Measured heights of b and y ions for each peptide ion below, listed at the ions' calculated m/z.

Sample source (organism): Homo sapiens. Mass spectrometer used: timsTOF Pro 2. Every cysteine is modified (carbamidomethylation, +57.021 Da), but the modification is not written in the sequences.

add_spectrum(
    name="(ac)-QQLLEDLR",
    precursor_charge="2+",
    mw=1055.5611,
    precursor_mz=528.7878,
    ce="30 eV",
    mass=[299.135,403.230,412.219,525.303,532.273,645.357,758.441,769.373],
    rel=[0.06,0.07,0.34,0.24,0.49,1.00,0.24,0.24],
    assignment=["b2","y3","b3","b4","y4","y5","y6","b6"]
)

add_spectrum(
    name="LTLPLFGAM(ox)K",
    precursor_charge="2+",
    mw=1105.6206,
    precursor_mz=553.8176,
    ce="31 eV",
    mass=[365.185,422.207,569.275,682.359,779.412,813.487,892.496,993.544],
    rel=[0.54,0.19,0.16,0.40,1.00,0.14,0.33,0.14],
    assignment=["y3","y4","y5","y6","y7","b8","y8","y9"]
)

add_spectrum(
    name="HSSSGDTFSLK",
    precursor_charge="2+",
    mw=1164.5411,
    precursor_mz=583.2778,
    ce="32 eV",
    mass=[260.197,347.229,494.297,595.345,767.393,854.425,941.457],
    rel=[1.00,0.59,0.67,0.67,0.26,0.82,0.56],
    assignment=["y2","y3","y4","y5","y7","y8","y9"]
)

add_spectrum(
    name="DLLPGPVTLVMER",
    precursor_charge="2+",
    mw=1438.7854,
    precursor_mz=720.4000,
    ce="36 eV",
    mass=[229.118,304.162,342.202,435.202,439.255,496.277,534.270,647.354,748.402,847.471,944.523,1001.545,1098.598],
    rel=[0.58,0.15,0.39,0.10,0.06,0.29,1.00,0.42,0.95,0.06,0.31,0.38,0.56],
    assignment=["b2","y2","b3","y3","b4","b5","y4","y5","y6","y7","y8","y9","y10"]
)

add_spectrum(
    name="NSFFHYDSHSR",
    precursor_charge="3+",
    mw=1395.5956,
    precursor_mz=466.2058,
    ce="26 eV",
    mass=[262.151,349.151,382.670,399.210,451.199,456.188,486.242,524.733,598.268,601.269,641.784,764.332,901.391,911.368],
    rel=[0.26,0.07,0.28,0.14,1.00,0.45,0.49,0.42,0.14,0.47,0.57,0.70,0.46,0.15],
    assignment=["y2","b3","y6++","y3","y7++","b7++","y4","y8++","y9++","y5","y10++","y6","y7","b7"]
)

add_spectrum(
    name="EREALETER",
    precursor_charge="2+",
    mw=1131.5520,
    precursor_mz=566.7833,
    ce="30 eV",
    mass=[405.209,486.231,534.252,647.336,728.357,829.405,847.416,958.448],
    rel=[1.00,0.24,0.48,0.64,0.90,0.71,0.60,0.64],
    assignment=["y3","b4","y4","y5","b6","b7","y7","b8"]
)

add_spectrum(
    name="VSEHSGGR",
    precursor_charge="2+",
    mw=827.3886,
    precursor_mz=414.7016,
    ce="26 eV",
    mass=[289.162,376.194,453.209,513.253,540.241,642.295,729.327],
    rel=[0.72,1.00,0.12,0.89,0.14,0.39,0.52],
    assignment=["y3","y4","b4","y5","b5","y6","y7"]
)

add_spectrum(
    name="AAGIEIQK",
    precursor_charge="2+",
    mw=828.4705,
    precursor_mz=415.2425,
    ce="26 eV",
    mass=[275.171,313.187,388.255,517.298,555.314,630.382,687.404,758.441],
    rel=[0.27,0.17,0.91,0.84,0.44,0.28,0.80,1.00],
    assignment=["y2","b4","y3","y4","b6","y5","y6","y7"]
)

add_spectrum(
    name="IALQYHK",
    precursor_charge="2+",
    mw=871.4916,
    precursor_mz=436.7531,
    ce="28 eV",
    mass=[284.172,298.213,447.235,575.294,688.378,759.415],
    rel=[0.48,0.23,0.32,0.36,0.71,1.00],
    assignment=["y2","b3","y3","y4","y5","y6"]
)